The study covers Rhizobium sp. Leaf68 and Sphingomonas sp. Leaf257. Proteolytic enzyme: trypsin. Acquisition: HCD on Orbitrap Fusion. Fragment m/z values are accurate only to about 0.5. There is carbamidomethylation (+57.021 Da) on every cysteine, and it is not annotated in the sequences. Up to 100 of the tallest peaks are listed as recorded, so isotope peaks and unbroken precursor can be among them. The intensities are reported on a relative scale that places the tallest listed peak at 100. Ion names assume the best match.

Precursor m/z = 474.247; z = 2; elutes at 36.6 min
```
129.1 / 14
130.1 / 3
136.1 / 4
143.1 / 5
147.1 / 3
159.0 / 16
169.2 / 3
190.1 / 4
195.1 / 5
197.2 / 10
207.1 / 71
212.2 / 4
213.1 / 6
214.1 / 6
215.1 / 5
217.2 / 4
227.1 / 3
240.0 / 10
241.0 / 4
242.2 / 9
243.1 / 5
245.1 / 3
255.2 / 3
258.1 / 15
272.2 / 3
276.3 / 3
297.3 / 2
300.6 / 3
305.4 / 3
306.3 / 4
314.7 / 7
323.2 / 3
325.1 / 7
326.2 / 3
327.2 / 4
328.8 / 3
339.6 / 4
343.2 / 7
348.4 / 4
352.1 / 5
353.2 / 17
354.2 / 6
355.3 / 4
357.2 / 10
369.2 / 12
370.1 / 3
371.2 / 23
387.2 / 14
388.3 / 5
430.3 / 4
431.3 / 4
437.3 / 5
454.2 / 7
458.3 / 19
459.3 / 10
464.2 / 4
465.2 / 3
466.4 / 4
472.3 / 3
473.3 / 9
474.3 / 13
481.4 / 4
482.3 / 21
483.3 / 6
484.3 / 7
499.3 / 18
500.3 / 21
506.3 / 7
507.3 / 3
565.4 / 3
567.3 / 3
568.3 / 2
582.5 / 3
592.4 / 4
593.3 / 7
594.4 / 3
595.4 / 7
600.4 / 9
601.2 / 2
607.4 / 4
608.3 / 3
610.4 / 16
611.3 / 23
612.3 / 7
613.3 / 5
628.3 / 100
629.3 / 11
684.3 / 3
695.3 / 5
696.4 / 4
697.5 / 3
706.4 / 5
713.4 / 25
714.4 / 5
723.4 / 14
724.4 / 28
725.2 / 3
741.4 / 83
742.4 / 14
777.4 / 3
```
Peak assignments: 207.1 = y2 +MG | 706.4 = y6 | 242.2 = b2 +KL | 371.2 = b3 +E | 499.3 = b4 +Q | 628.3 = b5 +E | 741.4 = b6 +I | 353.2 = b3-H2O | 482.3 = b4-NH3 | 610.4 = b5-H2O | 611.3 = b5-NH3 | 723.4 = b6-H2O | 724.4 = b6-NH3 | 343.2 = a3 | 600.4 = a5 | 713.4 = a6 | 483.3 = b4-NH3+i | 612.3 = b5-NH3+i | 629.3 = b5+i | 725.2 = b6-NH3+i | 742.4 = b6+i
Proposed sequence: KLEQEIMG 0.98
PTMs: none | Share of listed intensity explained: 54% | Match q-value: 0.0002